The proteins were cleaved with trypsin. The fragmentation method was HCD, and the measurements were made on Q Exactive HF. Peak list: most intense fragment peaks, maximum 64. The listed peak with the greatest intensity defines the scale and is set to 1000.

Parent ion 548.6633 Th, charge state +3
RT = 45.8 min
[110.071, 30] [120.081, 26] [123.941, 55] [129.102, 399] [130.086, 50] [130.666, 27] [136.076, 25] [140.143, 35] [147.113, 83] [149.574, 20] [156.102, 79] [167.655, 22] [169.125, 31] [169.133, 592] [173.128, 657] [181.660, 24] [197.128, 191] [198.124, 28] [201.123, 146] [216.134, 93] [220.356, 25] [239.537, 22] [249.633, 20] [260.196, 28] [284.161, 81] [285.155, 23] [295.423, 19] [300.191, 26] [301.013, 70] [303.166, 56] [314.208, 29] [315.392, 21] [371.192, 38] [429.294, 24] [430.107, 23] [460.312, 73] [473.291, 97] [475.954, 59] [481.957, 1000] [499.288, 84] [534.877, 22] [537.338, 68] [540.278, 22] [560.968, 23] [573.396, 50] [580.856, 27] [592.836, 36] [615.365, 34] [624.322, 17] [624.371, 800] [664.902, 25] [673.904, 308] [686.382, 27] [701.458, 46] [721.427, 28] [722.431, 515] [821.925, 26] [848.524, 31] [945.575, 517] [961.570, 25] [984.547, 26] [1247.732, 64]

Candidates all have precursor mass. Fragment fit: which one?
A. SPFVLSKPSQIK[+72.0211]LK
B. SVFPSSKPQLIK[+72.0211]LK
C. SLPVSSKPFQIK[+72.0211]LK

Candidate C: SLPVSSKPFQIK[+72.0211]LK. Series b and y, matched ions: 6 for A, 5 for B and 16 for C.

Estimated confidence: 90%
Explained peaks: 147.113 (y1+) | 260.196 (y2+) | 460.312 (y3+) | 573.396 (y4+) | 701.458 (y5+) | 848.524 (y6+) | 945.575 (y7+) | 473.291 (y7++) | 537.338 (y8++) | 580.856 (y9++) | 1247.732 (y10+) | 624.371 (y10++) | 673.904 (y11++) | 722.431 (y12++) | 481.957 (y12+++) | 201.123 (b2+) | 592.836 (b11++) | 129.102 (y1-H2O+) | 130.086 (y1-NH3+) | 615.365 (y10-H2O++) | 664.902 (y11-H2O++) | 173.128 (a2+) | 169.133 (PV-CO internal) | 197.128 (PV internal) | 198.124 (SK-H2O internal) | 216.134 (SK internal) | 284.161 (PVS internal) | 285.155 (SSK-H2O internal) | 303.166 (SSK internal) | 314.208 (IK[+72.0211] internal) | 371.192 (PVSS internal) | 499.288 (PVSSK internal) | 686.382 (PFQIK[+72.0211] internal) | 120.081 (Imm-F)